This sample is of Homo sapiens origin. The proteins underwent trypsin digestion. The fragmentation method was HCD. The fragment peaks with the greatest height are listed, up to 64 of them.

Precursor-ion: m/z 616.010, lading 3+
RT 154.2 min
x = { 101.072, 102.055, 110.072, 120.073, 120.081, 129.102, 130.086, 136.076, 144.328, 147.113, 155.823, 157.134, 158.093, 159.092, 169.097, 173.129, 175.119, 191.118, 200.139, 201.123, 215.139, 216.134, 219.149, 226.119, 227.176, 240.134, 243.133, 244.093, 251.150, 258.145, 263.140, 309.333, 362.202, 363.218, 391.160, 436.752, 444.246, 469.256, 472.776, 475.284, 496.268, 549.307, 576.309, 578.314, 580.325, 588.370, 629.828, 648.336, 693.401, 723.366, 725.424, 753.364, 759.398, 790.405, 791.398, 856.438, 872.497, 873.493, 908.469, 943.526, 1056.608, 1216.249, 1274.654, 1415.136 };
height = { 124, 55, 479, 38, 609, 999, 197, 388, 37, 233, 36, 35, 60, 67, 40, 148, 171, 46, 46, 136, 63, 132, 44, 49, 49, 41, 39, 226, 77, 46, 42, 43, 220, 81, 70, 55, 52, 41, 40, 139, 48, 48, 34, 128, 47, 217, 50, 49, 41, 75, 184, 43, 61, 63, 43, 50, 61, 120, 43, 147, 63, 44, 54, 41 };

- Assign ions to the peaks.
  imm. Q	101.07
imm. H	110.07
imm. F	120.08
y1-H2O	129.10
y1-NH3	130.09
y1	147.11
a2	173.13
b2	201.12
internal SK	216.13
internal LI	227.18
internal DQ	244.09
internal HL	251.15
y2-NH3	258.15
y3	362.20
y6²⁺	363.22
internal DQF	391.16
y7²⁺	436.75
b4	444.25
internal LAFH	469.26
y4	475.28
y14³⁺	549.31
y15³⁺	578.31
y5	588.37
b11²⁺	629.83
y6	725.42
y13²⁺	759.40
b7	790.41
y7	872.50
y8	943.53
y9	1056.61

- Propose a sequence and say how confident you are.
  LSKDQFALAFHLISQK - 0.99